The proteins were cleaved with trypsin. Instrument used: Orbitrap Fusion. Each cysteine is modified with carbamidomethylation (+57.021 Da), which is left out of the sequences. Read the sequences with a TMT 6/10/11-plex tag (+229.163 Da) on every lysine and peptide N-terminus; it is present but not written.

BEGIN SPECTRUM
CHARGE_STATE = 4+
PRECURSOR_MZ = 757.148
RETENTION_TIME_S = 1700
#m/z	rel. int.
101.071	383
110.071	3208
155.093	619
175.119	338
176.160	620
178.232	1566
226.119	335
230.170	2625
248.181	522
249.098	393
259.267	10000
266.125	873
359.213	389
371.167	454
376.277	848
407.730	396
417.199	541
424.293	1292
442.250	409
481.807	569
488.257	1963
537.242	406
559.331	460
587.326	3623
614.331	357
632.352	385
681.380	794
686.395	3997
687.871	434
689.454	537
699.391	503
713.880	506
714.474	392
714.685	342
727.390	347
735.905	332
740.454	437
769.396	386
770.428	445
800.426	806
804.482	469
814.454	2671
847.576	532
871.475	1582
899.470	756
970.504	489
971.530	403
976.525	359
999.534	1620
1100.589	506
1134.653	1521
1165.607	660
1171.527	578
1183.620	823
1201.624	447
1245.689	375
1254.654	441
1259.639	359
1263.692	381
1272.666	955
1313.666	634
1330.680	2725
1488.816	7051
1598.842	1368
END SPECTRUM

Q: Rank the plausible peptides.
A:
1. EEVVQGQTTAHQPQEGDDNKK, 0.99

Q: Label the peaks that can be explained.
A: 101.071 = Q immonium, 110.071 = H immonium, 226.119 = QP internal, 230.170 = whole tag, 266.125 = HQ internal, 359.213 = b1, 376.277 = y1, 424.293 = y3++, 481.807 = y4++, 488.257 = b2, 559.331 = a3, 587.326 = b3, 632.352 = y7++, 686.395 = b4, 687.871 = y8-NH3++, 735.905 = y9-H2O++, 769.396 = b12++, 800.426 = y10-NH3++, 814.454 = b5, 847.576 = y3, 871.475 = b6, 999.534 = b7, 1100.589 = b8, 1134.653 = y6, 1183.620 = b9-H2O, 1201.624 = b9, 1245.689 = y7-H2O, 1254.654 = b10-H2O, 1263.692 = y7, 1272.666 = b10, 1488.816 = y9

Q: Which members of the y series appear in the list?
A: y1, y3, y4, y6, y7 and y9.

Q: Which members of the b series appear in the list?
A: b1, b2, b3, b4, b5, b6, b7, b8, b9, b10 and b12.

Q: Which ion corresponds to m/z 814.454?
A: m/z 814.454, ion b5, the first 5 residues (EEVVQ), charge 1+.